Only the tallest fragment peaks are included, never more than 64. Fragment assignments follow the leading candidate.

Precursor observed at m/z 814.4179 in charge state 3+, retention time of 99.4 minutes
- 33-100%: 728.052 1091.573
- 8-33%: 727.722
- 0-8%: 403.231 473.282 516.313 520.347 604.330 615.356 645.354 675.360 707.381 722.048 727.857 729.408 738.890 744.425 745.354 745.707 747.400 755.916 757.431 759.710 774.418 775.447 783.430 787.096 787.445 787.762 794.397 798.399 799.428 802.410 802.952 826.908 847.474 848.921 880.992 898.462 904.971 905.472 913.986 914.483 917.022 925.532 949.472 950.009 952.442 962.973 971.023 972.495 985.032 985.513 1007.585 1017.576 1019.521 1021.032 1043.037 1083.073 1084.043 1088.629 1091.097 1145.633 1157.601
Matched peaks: no ion series assigned
Call: unassigned
Precursor neutral mass: 2440.232 Da

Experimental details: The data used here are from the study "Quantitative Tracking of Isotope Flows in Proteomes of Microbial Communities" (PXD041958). Recorded for this sample: organism: acid mine drainage microbial community; material: biofilm; time: time point 0; setting: laboratory bioreactor, 40 °C, aerobic. Protease: trypsin. The measurements used LTQ Orbitrap Velos as the mass spectrometer and CID for fragmentation.